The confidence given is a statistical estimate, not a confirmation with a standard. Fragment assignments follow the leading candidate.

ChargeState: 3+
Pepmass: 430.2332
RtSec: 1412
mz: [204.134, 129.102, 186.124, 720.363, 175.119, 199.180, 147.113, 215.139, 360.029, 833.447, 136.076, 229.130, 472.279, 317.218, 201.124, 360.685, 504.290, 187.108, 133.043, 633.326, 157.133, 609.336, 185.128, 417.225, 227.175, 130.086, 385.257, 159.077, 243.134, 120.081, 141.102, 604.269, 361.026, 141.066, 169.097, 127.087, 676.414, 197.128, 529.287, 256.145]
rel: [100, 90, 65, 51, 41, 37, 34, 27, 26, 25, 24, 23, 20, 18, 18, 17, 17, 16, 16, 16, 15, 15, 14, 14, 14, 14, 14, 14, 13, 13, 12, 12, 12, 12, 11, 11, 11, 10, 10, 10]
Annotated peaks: 129.102 -> y1-H2O, 186.124 -> a2, 720.363 -> y6, 147.113 -> y1, 833.447 -> y7, 360.685 -> y6 2+, 504.290 -> y4, 633.326 -> y5, 417.225 -> y7 2+, 130.086 -> y1-NH3, 529.287 -> y9-H2O 2+
Peptide matches:
1. NVEIISESNRK [99%]
Monoisotopic mass: 1287.6783 Da
Precursor neutral mass: 1287.678 Da

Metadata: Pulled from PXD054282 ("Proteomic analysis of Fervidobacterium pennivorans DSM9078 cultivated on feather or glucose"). organism=Fervidobacterium pennivorans DSM 9078. The sample: strain: DSM 9078; genome: CP003260. Proteolysis: trypsin. Source instrument: Orbitrap Exploris 480.